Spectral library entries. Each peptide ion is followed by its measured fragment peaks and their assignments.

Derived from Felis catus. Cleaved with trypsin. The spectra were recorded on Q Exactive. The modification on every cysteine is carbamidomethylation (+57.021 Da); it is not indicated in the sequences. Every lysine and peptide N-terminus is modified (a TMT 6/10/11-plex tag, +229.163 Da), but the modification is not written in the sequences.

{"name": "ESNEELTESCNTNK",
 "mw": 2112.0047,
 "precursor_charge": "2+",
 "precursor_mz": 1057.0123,
 "mz": [138.056, 141.573, 186.153, 188.161, 198.107, 229.170, 230.170, 331.220, 359.216, 376.277, 446.247, 490.323, 560.292, 591.373, 661.339, 689.331, 705.419, 790.392, 818.370, 865.447, 931.462, 952.477, 1032.509, 1034.505, 1048.009, 1048.503, 1081.526, 1161.541, 1182.549, 1248.578, 1295.644],
 "i": [69, 40, 45, 136, 41, 52, 1000, 166, 212, 227, 135, 149, 154, 131, 148, 279, 68, 76, 326, 59, 229, 164, 74, 64, 270, 382, 51, 65, 260, 53, 71],
 "annotation": ["", "", "", "", "", "", "whole tag", "a1+", "b1+", "y1+", "b2+", "y2+", "b3+", "y3+", "a4+", "b4+", "y4+", "", "b5+", "y5+", "b6+", "y6+", "b7+", "", "prec-H2O++", "prec-NH3++", "y7+", "b8+", "y8+", "b9+", "y9+"]}
Assignment confidence: high

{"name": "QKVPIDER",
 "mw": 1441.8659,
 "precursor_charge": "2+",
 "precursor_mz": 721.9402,
 "mz": [110.072, 112.087, 115.087, 116.071, 138.055, 144.065, 156.123, 157.133, 158.092, 158.129, 168.066, 172.071, 175.119, 175.156, 186.076, 188.160, 204.087, 230.170, 248.181, 269.125, 286.151, 287.134, 304.162, 330.236, 344.254, 358.227, 376.276, 393.784, 407.783, 419.192, 473.328, 498.854, 512.853, 516.837, 558.363, 564.409, 570.364, 585.873, 629.326, 633.363, 634.880, 643.383, 643.888, 657.432, 687.493, 691.921, 712.929, 713.425, 715.485, 728.397, 740.326, 762.840, 786.561, 814.557, 856.953, 909.172, 982.605, 1085.649, 1138.709, 1139.719, 1213.726, 1268.746, 1284.742, 1285.752],
 "i": [23, 30, 14, 28, 231, 35, 12, 26, 26, 61, 43, 14, 327, 44, 25, 37, 49, 399, 119, 35, 31, 44, 1000, 27, 13, 63, 58, 36, 57, 13, 23, 14, 23, 68, 30, 26, 76, 12, 64, 13, 13, 34, 52, 66, 44, 63, 26, 95, 149, 21, 12, 13, 39, 133, 23, 28, 63, 14, 32, 328, 20, 66, 38, 241],
 "annotation": ["", "R-NH3 immonium", "", "", "", "", "", "", "y1-NH3+", "", "", "", "y1+", "", "", "", "", "whole tag", "", "", "y2-H2O+", "y2-NH3+", "y2+", "a1+", "", "b1+", "", "", "", "y3+", "", "", "b5++", "", "", "", "b6++", "", "y5+", "", "b7++", "", "", "", "a2+", "", "prec-H2O++", "prec-NH3++", "b2+", "y6+", "", "", "a3+", "b3+", "", "", "", "y7+", "", "b6+", "", "b7+", "", ""]}
Assignment confidence: high